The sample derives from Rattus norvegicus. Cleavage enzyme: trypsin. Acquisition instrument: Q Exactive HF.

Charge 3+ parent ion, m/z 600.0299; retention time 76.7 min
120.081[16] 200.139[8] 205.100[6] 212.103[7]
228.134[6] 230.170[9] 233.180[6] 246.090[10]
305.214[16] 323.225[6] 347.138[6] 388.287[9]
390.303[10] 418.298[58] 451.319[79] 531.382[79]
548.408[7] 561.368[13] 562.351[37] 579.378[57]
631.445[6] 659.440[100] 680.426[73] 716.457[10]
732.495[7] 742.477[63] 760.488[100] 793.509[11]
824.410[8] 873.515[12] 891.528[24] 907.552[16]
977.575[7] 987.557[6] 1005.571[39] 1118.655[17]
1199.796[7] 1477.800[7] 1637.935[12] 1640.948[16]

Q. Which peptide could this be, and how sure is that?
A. (tmtpro)-LLQTMNLTQK(tmtpro)
Posterior probability: 0.99
Lower-ranked matches: none in contention

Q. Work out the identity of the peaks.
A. b4 at 760.488, b3 at 659.440, y1 at 451.319, b2 at 531.382, y3 at 680.426, b4-H2O at 742.477, b1 at 418.298, y2 at 579.378, b6 at 1005.571, y2-NH3 at 562.351, b5 at 891.528, b7 at 1118.655, y5 at 907.552, tag ion at 305.214, y2-H2O at 561.368, b5-H2O at 873.515, y4 at 793.509, internal-MN at 246.090, a1 at 390.303, internal-NL-CO at 200.139, a6 at 977.575, a4 at 732.495, a3 at 631.445, internal-NL at 228.134, b6-H2O at 987.557, internal-TMN at 347.138

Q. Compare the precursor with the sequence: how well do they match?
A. Calculated m/z: 600.0299; error: 0.0 ppm.

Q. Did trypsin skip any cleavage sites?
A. No site was missed.